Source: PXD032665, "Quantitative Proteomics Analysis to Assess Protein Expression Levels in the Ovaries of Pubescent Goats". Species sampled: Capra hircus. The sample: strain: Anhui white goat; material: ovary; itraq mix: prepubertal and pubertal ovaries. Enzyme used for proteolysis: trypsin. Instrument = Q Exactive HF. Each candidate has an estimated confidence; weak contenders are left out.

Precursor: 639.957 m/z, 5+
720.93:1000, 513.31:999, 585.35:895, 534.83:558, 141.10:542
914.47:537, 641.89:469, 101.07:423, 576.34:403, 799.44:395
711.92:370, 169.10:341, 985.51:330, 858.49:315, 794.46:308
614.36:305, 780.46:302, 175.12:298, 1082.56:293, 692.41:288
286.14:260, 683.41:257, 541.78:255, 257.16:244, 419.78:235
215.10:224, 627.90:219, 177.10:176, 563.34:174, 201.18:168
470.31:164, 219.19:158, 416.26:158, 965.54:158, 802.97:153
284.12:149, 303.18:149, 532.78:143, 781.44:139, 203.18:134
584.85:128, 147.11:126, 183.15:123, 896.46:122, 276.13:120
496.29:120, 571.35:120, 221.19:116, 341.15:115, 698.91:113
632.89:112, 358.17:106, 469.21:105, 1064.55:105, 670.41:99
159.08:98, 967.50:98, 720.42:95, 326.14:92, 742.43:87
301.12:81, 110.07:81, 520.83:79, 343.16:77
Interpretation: (+304.21)-TK(+304.21)TETITGFQVDAIPAN(+0.98)GQTPIQR (prob. 0.99)
Modified residues: an iTRAQ 8-plex tag on the N-terminus, an iTRAQ 8-plex tag on K2 and deamidation on N17
Molecular formula: C126[13C]14H231N37[15N]2O45
Theoretical neutral mass: 3194.7397 Da
Intensity explained: 82%
Backbone bonds with an ion: 20 of 23
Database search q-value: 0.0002
Source protein: Fibronectin (FN1, A0A452FJK2)
Species: Capra hircus
Order taken from the database: T1-K2, V11-D12, A13-I14
Peak labels:
| m/z | ion |
|---|---|
| 175.12 | y1 |
| 303.18 | y2 |
| 416.26 | y3 |
| 513.31 | y4 |
| 257.16 | y4(2+) |
| 614.36 | y5 |
| 742.43 | y6 |
| 799.44 | y7 |
| 914.47 | y8 |
| 985.51 | y9 |
| 1082.56 | y10 |
| 541.78 | y10(2+) |
| 1064.55 | y20(2+) |
| 419.78 | b2(2+) |
| 470.31 | b3(2+) |
| 534.83 | b4(2+) |
| 585.35 | b5(2+) |
| 641.89 | b6(2+) |
| 692.41 | b7(2+) |
| 720.93 | b8(2+) |
| 794.46 | b9(2+) |
| 858.49 | b10(2+) |
| 965.54 | b12(2+) |
| 496.29 | y4-NH3 |
| 781.44 | y7-H2O |
| 896.46 | y8-H2O |
| 967.50 | y9-H2O |
| 532.78 | y10-H2O(2+) |
| 576.34 | b5-H2O(2+) |
| 632.89 | b6-H2O(2+) |
| 683.41 | b7-H2O(2+) |
| 711.92 | b8-H2O(2+) |
| 141.10 | int. PA-CO |
| 159.08 | int. TG |
| 169.10 | int. PA |
| 215.10 | int. VD |
| 276.13 | int. FQ |
| 284.12 | int. PAN(+0.98) |
| 286.14 | int. VDA |
| 301.12 | int. N(+0.98)GQ |
| 341.15 | int. PAN(+0.98)G |
| 343.16 | int. QVD |
| 469.21 | int. PAN(+0.98)GQ |
| 101.07 | imm Q |